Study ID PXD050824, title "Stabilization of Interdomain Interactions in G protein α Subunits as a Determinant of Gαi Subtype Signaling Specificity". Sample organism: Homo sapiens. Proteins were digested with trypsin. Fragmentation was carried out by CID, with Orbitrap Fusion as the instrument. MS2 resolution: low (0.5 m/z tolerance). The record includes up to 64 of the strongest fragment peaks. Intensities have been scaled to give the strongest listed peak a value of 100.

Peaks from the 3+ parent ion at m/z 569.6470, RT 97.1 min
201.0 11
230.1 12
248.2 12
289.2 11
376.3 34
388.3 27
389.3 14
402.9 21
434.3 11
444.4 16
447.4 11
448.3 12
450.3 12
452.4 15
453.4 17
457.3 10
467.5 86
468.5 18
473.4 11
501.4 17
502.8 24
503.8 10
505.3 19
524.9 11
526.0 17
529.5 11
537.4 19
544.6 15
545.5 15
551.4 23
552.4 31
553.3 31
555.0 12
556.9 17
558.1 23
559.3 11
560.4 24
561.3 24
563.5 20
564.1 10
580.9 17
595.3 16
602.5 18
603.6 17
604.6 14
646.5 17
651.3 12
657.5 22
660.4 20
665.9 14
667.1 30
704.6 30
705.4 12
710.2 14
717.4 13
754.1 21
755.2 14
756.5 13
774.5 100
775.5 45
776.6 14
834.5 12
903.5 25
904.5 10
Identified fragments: 289.2 = y2 +NR, 388.3 = y3 +V, 501.4 = y4 +L, 602.5 = y5 +T, 717.4 = y6 +D, 774.5 = y7 +G, 903.5 = y8 +E, 452.4 = y8^2, 526.0 = y9^2 +F, 704.6 = y10^2 +K(+229.16), 754.1 = y11^2 +V, 201.0 = b2 +AE, 657.5 = b4 +VK(+229.16), 402.9 = b5^2 +F, 467.5 = b6^2 +E, 553.3 = b8^2 +GD, 660.4 = b10^2 +TL, 710.2 = b11^2 +V, 775.5 = y7 13C, 904.5 = y8 13C
Proposed peptide: AEVK(+229.16)FEGDTLVNR (99%)
Chemical formula: C72[13C]4H124N19[15N]O24
Bond coverage: 10 of 12
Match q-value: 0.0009
Protein match: Green fluorescent protein (GFP, P42212)
Protein positions: 110-122
Taxon: Aequorea victoria